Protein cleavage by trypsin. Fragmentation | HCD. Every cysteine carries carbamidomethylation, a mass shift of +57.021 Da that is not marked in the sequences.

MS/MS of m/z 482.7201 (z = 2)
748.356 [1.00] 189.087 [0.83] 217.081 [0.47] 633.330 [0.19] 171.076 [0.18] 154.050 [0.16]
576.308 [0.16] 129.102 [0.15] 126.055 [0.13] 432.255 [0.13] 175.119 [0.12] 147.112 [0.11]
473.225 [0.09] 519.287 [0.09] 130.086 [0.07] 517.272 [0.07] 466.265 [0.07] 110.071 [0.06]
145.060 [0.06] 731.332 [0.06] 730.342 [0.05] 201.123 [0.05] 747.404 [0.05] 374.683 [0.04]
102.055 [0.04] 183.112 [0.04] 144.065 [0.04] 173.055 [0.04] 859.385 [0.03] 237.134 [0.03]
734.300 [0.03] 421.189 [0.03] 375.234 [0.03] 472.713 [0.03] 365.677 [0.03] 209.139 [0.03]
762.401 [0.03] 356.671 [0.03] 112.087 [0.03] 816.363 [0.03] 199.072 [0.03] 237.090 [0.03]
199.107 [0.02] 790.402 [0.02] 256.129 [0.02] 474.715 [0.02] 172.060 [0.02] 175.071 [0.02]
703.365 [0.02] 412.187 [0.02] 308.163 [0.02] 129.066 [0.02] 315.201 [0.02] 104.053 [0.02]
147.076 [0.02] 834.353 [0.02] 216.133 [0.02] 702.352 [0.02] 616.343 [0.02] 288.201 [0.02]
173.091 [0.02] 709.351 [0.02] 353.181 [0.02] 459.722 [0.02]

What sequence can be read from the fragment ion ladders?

The precursor ion at m/z 482.7201 carries charge 2+, so its neutral mass is 963.426 Da.

Take water plus a proton (19.018) as the start and read the y series from the C-terminus:
y1 175.119: +156.101 = R
y2 288.201: +113.082 = L/I
y3 375.234: +87.033 = S
y4 432.255: +57.021 = G
y5 519.287: +87.032 = S
y6 576.308: +57.021 = G
y7 633.330: +57.022 = G
y8 748.356: +115.026 = tentatively D
Between the last y ion and the whole peptide (MH+): 216.08 = a gap that could be D + T, or E + S

What the steps support is (216.08 Da)(115.026 Da)GGSGSLR; they leave the rest open. Mass does not tell L from I, so L stands for either.

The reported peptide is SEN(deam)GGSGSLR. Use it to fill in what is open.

216.08 = SE (calculated 216.075)
115.026 = N(deam) (calculated 115.027)
The peptide's calculated mass is 963.426 Da.

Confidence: near certain
Peak annotations: {"y8": 748.356, "a2": 189.087, "b2": 217.081, "y7": 633.330, "y6": 576.308, "y4": 432.255, "y1": 175.119, "y5": 519.287, "int(GS)": 145.060, "y8-NH3": 731.332, "y8-H2O": 730.342, "int(SL)": 201.123, "y8 2+": 374.683, "imm. E": 102.055, "int(SL-H2O)": 183.112, "int(N(deam)G)": 173.055, "y9-H2O": 859.385, "y3": 375.234, "y8-H2O 2+": 365.677, "imm. R-NH3": 112.087, "b2-H2O": 199.072, "y7-H2O 2+": 308.163, "y2": 288.201}